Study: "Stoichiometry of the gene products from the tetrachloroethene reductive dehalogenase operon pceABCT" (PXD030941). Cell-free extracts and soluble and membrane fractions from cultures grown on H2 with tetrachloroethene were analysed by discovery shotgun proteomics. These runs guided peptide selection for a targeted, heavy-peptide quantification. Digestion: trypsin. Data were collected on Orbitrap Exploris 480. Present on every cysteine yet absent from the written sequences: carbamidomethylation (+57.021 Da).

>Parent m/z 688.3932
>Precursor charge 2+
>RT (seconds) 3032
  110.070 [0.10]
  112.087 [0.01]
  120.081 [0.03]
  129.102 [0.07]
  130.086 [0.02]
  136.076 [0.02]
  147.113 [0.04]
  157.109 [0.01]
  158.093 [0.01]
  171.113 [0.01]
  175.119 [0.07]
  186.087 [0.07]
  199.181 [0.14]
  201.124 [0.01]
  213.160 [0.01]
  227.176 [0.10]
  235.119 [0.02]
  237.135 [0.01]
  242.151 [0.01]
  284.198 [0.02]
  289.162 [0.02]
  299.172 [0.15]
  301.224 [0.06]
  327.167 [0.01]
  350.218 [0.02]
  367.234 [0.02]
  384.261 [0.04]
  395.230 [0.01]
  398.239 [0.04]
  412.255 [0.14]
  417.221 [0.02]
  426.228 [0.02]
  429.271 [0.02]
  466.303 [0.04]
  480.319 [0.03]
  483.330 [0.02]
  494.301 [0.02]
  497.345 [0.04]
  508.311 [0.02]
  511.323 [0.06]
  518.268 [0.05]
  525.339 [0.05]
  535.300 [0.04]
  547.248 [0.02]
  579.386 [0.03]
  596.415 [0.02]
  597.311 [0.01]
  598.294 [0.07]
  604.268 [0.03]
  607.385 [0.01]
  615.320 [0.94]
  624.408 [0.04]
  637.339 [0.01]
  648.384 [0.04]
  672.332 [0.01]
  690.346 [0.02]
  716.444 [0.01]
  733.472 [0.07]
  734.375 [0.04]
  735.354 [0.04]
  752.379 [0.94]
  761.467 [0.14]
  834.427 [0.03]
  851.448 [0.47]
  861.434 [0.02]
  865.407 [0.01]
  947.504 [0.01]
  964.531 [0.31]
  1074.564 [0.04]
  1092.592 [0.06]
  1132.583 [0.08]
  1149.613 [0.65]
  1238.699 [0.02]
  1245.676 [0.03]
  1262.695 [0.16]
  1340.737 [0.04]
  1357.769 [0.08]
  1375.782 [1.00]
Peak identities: y_1 +R (175.119), y_2 +N (289.162), y_3 +Q (417.221), y_4 +T (518.268), y_5 +P (615.320), y_6 +H (752.379), y_7 +V (851.448), y_7²⁺ (426.228), y_8 +L (964.531), y_9 +Q (1092.592), y_10 +G (1149.613), y_11 +L (1262.695), b_2 +LL (227.176), b_3 +G (284.198), b_4 +Q (412.255), b_5 +L (525.339), b_6 +V (624.408), b_7 +H (761.467), y_1-H2O (157.109), y_1-NH3 (158.093), y_5-H2O (597.311), y_5-NH3 (598.294), y_6-H2O (734.375), y_6-NH3 (735.354), y_7-NH3 (834.427), y_8-NH3 (947.504), y_10-NH3 (1132.583), y_11-NH3 (1245.676), b_4-NH3 (395.230), b_5-NH3 (508.311), b_6-NH3 (607.385), a_2 (199.181), a_4 (384.261), a_5 (497.345), a_6 (596.415), a_7 (733.472), precursor (1375.782), internal LG (171.113), internal GQ (186.087), internal LV (213.160), internal HP (235.119), internal VH (237.135), internal QL (242.151), internal LGQ (299.172), internal PTQ (327.167), internal LVH (350.218), internal GQLV (398.239), immonium H (110.070), immonium R-NH3 (112.087)
Suggested sequence: LLGQLVHPTQNR
Est. probability: 0.99
Formula: C60H102N20O17 | Calculated monoisotopic mass: 1374.7732 Da | Explained intensity: 88% | Residues whose order the peaks leave open: none